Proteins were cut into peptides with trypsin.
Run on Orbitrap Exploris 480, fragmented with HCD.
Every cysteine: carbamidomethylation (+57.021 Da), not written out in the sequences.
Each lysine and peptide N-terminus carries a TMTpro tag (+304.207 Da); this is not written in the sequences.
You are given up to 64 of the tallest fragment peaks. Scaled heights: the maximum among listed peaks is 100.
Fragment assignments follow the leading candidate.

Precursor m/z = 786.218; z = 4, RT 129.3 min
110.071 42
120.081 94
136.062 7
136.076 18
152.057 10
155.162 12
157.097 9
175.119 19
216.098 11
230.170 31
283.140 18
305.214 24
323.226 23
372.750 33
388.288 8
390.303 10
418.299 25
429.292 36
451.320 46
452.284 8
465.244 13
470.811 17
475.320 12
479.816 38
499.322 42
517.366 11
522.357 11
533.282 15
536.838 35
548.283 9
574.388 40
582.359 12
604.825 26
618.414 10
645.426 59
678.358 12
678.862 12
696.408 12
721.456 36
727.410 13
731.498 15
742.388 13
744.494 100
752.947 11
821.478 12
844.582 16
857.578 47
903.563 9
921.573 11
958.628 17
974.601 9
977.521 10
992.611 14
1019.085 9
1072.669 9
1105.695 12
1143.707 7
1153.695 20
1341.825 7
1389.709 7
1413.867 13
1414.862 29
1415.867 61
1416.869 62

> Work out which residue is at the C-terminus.
Lysine, symbol K.

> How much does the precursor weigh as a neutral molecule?
3140.843 Da, which is the difference m/z − 1.00728 multiplied by 4.

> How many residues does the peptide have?
20 residues.

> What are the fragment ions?
m/z 110.071: immonium H
m/z 120.081: immonium F
m/z 136.076: immonium Y
m/z 283.140: internal-PAN
m/z 305.214: whole tag
m/z 390.303: a(1)
m/z 418.299: b(1)
m/z 451.320: y(1)
m/z 517.366: b(2)
m/z 533.282: internal-PANIH
m/z 574.388: b(3)
m/z 696.408: y(6) 2+
m/z 721.456: b(4)
m/z 752.947: y(7) 2+
m/z 821.478: y(8) 2+
m/z 903.563: b(6)-H2O
m/z 921.573: b(6)
m/z 974.601: b(7)-H2O
m/z 992.611: b(7)
m/z 1019.085: y(12) 2+
m/z 1105.695: b(8)

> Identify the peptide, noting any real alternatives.
LVGFISAIPANIHIYDTEKK, probability 99%